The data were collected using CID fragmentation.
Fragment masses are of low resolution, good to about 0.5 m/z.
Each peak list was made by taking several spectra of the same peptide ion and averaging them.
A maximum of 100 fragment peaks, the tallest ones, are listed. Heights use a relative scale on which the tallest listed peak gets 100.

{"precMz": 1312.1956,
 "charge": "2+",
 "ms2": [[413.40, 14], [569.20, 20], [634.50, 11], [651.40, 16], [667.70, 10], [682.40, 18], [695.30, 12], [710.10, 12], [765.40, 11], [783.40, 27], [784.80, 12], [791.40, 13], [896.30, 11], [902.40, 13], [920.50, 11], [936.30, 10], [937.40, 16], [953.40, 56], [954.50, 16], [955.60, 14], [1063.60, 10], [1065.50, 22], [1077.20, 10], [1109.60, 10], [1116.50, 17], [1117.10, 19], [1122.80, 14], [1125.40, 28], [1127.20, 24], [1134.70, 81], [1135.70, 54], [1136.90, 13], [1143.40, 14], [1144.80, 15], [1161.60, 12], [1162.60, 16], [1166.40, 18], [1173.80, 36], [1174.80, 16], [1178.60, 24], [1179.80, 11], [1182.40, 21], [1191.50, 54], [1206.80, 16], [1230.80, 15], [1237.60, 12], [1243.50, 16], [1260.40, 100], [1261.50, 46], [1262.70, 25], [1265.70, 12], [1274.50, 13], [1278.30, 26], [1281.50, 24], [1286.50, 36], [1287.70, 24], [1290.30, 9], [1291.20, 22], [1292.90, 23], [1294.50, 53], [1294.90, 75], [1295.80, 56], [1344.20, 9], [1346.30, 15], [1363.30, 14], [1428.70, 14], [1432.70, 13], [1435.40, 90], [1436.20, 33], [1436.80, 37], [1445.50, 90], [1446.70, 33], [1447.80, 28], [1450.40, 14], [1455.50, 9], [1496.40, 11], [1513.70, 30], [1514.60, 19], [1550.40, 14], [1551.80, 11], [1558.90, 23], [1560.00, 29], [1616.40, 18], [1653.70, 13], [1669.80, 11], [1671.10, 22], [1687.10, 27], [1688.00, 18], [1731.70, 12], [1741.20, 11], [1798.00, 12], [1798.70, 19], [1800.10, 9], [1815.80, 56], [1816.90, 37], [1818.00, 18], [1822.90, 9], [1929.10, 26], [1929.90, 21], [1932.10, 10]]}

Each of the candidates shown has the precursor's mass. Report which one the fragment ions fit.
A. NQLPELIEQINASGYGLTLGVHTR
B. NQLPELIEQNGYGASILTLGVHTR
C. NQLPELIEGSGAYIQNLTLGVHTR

Option A, NQLPELIEQINASGYGLTLGVHTR.

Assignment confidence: 99%
Fragment ions: y5 at 569.20, y6 at 682.40, b6 at 695.30, y7-H2O at 765.40, y7 at 783.40, b7-NH3 at 791.40, y8 at 896.30, b8-NH3 at 920.50, b8 at 937.40, y9 at 953.40, y9 isotope at 954.50, b9 at 1065.50, y10 at 1116.50, y21 2+ at 1134.70, b10-NH3 at 1161.60, y11 at 1173.80, y11 isotope at 1174.80, b10 at 1178.60, y22 2+ at 1191.50, y12 at 1260.40, y12 isotope at 1261.50, b11-H2O at 1274.50, b13-H2O at 1432.70, y14 at 1445.50, y14 isotope at 1446.70, y15 at 1558.90, b15-NH3 at 1653.70, y16-NH3 at 1669.80, y17 at 1815.80, y17 isotope at 1816.90, b17-H2O at 1822.90, y18 at 1929.10, y18 isotope at 1929.90